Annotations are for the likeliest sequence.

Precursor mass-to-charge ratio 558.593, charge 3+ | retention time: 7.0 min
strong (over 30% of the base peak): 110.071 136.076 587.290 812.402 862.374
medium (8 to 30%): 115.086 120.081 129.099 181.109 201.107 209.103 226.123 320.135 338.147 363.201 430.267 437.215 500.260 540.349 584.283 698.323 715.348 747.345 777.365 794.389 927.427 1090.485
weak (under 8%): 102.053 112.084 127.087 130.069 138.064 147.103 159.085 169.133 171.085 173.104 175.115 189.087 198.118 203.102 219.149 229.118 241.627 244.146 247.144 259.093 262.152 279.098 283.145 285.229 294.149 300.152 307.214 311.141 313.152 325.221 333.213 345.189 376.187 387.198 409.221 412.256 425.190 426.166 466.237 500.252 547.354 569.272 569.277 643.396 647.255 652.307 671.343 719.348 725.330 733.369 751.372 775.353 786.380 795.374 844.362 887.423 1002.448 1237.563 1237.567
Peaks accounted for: 262.152 -> y2, 363.201 -> y3, 500.260 -> y4, 587.290 -> y5, 294.149 -> y5++, 715.348 -> y6, 812.402 -> y7, 927.427 -> y8, 1090.485 -> y9, 1237.563 -> y10, 209.103 -> b2, 338.147 -> b3, 437.215 -> b4, 584.283 -> b5, 747.345 -> b6, 862.374 -> b7, 345.189 -> y3-H2O, 241.627 -> y4-H2O++, 569.277 -> y5-H2O, 698.323 -> y6-NH3, 794.389 -> y7-H2O, 795.374 -> y7-NH3, 320.135 -> b3-H2O, 844.362 -> b7-H2O, 181.109 -> a2, 409.221 -> a4, 719.348 -> a6, 189.087 -> int. TS, 219.149 -> int. VF-CO, 229.118 -> int. EV, 247.144 -> int. VF, 279.098 -> int. YD, 283.145 -> int. FY-CO, 311.141 -> int. FY, 313.152 -> int. PQS, 376.187 -> int. EVF, 426.166 -> int. FYD, 110.071 -> immonium H, 120.081 -> immonium F, 136.076 -> immonium Y
Assignment: HAEVFYDPQSHTSR
Reliability: 99%
Alternatives: none found
Modified residues: none
Formula: C73H104N22O24
Calculated mass: 1672.7594 Da
Share of listed intensity explained: 72%
Bonds covered: 11 of 13
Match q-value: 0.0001
Residues the ladder does not order: H1-A2, S13-R14

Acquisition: The proteins underwent trypsin digestion.